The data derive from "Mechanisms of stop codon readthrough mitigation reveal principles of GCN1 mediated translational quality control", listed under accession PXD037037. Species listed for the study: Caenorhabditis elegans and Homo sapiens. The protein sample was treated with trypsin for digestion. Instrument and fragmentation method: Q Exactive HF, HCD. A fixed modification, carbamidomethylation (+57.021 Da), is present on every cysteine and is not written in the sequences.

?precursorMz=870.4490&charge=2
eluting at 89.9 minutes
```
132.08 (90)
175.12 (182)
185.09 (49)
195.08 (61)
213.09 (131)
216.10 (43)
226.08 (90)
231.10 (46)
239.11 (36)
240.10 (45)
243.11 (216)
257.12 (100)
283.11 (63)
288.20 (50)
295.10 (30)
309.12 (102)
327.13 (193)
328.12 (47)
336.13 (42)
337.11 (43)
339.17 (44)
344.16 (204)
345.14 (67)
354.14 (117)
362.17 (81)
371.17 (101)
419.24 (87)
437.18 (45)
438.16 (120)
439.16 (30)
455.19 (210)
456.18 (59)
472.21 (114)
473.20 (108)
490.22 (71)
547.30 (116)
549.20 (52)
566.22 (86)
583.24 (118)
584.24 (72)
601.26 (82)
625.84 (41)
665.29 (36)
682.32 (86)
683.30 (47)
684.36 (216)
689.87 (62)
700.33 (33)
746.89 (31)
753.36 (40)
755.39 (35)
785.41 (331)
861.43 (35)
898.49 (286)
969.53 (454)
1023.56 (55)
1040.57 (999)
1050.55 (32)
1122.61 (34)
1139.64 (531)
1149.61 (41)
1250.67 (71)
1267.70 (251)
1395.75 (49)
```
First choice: ETNQQVAALTHQMIR
Estimated confidence: confident
Alternatives: none found
Modified residues: none
Elemental formula: C72H122N24O24S
Precursor error: +2.9 ppm
Explained intensity: 80%
Backbone bonds with an ion: 13 of 14
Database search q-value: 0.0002
Order not shown by the fragments: E1-T2
Marked peaks: [(1040.57, "y9"), (1139.64, "y10"), (969.53, "y8"), (785.41, "y6"), (898.49, "y7"), (1267.70, "y11"), (243.11, "NQ internal"), (684.36, "y5"), (455.19, "b4-H2O"), (344.16, "TNQ internal"), (327.13, "b3-H2O"), (175.12, "y1"), (213.09, "b2-H2O"), (583.24, "b5-H2O"), (547.30, "y4"), (472.21, "TNQQ internal"), (473.20, "b4"), (371.17, "NQQ internal"), (257.12, "QQ internal"), (419.24, "y3"), (682.32, "b6-H2O"), (601.26, "b5"), (584.24, "b5-NH3"), (1250.67, "y11-NH3"), (345.14, "b3"), (689.87, "y12-NH3++"), (456.18, "b4-NH3"), (288.20, "y2"), (1395.75, "y12"), (683.30, "b6-NH3"), (231.10, "b2"), (216.10, "TN internal"), (625.84, "y11-NH3++"), (753.36, "b7-H2O"), (239.11, "TH internal"), (861.43, "precursor-H2O++"), (1122.61, "y10-NH3"), (700.33, "b6"), (746.89, "y13-NH3++")]